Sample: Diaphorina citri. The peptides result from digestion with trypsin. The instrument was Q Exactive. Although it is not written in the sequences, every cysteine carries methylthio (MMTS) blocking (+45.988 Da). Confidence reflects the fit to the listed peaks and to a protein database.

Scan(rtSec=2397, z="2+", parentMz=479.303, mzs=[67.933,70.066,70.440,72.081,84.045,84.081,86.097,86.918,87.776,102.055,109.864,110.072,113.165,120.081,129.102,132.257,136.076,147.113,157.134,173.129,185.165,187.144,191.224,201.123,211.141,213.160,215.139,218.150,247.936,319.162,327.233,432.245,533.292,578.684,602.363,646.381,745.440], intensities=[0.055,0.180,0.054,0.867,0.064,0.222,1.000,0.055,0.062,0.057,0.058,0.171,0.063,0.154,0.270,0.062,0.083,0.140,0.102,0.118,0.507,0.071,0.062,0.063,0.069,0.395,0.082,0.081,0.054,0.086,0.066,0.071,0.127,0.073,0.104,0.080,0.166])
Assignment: VLVITIGDK - very high
PTMs: none; Matched intensity: 68%; Backbone bonds with an ion: 6 of 8
Interpreted peaks:
immonium L/I	86.10
immonium V	72.08
a2	185.17
b2	213.16
y1-H2O	129.10
immonium K-NH3	84.08
y7	745.44
y1	147.11
y5	533.29
y3	319.16
internal IT	215.14
y6	646.38
internal IT-CO	187.14
y4	432.25